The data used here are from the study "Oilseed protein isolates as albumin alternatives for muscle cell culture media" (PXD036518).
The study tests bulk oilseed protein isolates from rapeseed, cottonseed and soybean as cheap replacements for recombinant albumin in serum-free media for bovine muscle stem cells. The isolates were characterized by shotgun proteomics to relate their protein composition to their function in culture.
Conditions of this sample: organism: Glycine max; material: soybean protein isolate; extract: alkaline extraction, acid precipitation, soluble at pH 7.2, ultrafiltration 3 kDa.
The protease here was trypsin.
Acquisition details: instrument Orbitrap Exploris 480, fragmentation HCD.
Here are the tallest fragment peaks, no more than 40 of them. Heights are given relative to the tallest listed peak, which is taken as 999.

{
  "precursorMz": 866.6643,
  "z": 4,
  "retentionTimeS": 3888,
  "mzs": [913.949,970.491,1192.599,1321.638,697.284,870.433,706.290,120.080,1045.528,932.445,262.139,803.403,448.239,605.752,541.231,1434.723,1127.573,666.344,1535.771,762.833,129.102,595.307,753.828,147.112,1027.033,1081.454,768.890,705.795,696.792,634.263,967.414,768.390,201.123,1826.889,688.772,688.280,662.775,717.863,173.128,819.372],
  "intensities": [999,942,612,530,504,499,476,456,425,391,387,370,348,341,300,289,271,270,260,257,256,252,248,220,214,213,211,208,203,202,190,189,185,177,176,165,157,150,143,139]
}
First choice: GKHQQ(+0.98)EEENEGGSILSGFTLEFLEHAFSVDK, probability 0.40 or GKHQ(+0.98)QEEENEGGSILSGFTLEFLEHAFSVDK, probability 0.40 or GKHQQEEEN(+0.98)EGGSILSGFTLEFLEHAFSVDK, probability 0.15
The doubt is over which residue is modified.
Assigned peaks (top candidate):
m/z 147.11: y1
m/z 262.14: y2
m/z 448.24: y4
m/z 595.31: y5
m/z 666.34: y6
m/z 803.40: y7
m/z 932.45: y8
m/z 1045.53: y9
m/z 1192.60: y10
m/z 1321.64: y11
m/z 1434.72: y12
m/z 717.86: y12^2
m/z 1535.77: y13
m/z 768.39: y13^2
m/z 870.43: y15^2
m/z 1826.89: y16
m/z 913.95: y16^2
m/z 970.49: y17^2
m/z 1027.03: y18^2
m/z 1127.57: y21^2
m/z 967.41: b8
m/z 1081.45: b9
m/z 541.23: b9^2
m/z 605.75: b10^2
m/z 634.26: b11^2
m/z 662.78: b12^2
m/z 706.29: b13^2
m/z 762.83: b14^2
m/z 819.37: b15^2
m/z 129.10: y1-H2O
m/z 697.28: b13-H2O^2
m/z 753.83: b14-H2O^2
m/z 173.13: int SI-CO
m/z 201.12: int SI
m/z 120.08: F immonium
m/z 768.89: y13^2 13C